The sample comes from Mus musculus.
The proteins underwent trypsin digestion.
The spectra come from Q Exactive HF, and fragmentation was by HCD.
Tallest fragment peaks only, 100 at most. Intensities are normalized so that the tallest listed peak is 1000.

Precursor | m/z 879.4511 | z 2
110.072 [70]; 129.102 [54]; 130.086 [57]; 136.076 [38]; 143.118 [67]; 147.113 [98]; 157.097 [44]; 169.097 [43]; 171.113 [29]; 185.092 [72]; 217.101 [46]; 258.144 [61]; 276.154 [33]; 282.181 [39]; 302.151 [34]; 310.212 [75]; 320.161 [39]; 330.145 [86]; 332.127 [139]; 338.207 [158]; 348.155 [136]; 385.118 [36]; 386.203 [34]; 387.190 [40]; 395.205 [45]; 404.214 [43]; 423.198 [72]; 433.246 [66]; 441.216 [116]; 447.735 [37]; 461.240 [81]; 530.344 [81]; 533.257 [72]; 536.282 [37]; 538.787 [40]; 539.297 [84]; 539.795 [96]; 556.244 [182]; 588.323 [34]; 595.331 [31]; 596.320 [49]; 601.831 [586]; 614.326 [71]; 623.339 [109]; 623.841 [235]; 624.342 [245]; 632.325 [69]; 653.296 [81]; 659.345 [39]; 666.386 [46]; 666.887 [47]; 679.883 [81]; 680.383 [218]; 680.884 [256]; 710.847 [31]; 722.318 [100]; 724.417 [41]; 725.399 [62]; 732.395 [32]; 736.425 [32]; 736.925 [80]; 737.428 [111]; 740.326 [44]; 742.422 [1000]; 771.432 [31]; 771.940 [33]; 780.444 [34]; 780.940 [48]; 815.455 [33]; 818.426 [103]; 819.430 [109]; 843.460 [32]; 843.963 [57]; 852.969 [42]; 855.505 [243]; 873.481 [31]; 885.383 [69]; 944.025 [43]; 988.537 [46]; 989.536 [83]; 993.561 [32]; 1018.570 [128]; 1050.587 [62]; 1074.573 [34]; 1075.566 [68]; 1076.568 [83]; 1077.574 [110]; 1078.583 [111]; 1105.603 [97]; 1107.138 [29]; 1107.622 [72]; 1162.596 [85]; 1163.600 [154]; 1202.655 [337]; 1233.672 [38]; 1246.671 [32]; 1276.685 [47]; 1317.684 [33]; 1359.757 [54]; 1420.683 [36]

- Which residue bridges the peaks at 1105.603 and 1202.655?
  The residue mass of proline (P) is 97.053, which matches the gap of 97.052.

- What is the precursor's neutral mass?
  Evaluating 2 × (m/z − 1.00728) gives 1756.888 Da.

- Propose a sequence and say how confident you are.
  1. (-17.03)-QLICDPSYIPDRVQK (0.99)

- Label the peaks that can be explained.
  y1 = 147.113, y4 = 530.344, y6 = 742.422, y7 = 855.505, y8 = 1018.570, y9 = 1105.603, y10 = 1202.655, y10++ = 601.831, y11 = 1317.684, y11++ = 659.345, y12 = 1420.683, y12++ = 710.847, b3 = 338.207, b4 = 441.216, b5 = 556.244, b6 = 653.296, b7 = 740.326, y1-H2O = 129.102, y1-NH3 = 130.086, y2-NH3 = 258.144, y6-H2O = 724.417, y6-NH3 = 725.399, b7-H2O = 722.318, b8-H2O = 885.383, a3 = 310.212, PS-CO internal = 157.097, PS internal = 185.092, IC internal = 217.101, PSY-H2O internal = 330.145, ICD internal = 332.127, PSY internal = 348.155, PSYI internal = 461.240, imm. Y = 136.076
Probable co-eluting peptide: AVDHINSRIAPALISSGISVVEQEK (3+, m/z 878.48): b2 = 171.113, y2 = 276.154, y3 = 404.214, b4 = 423.198, y4 = 533.257, b5 = 536.282, y5 = 632.325, y7 = 818.426, y9 = 988.537, y10 = 1075.566, b10 = 1077.574, y11 = 1162.596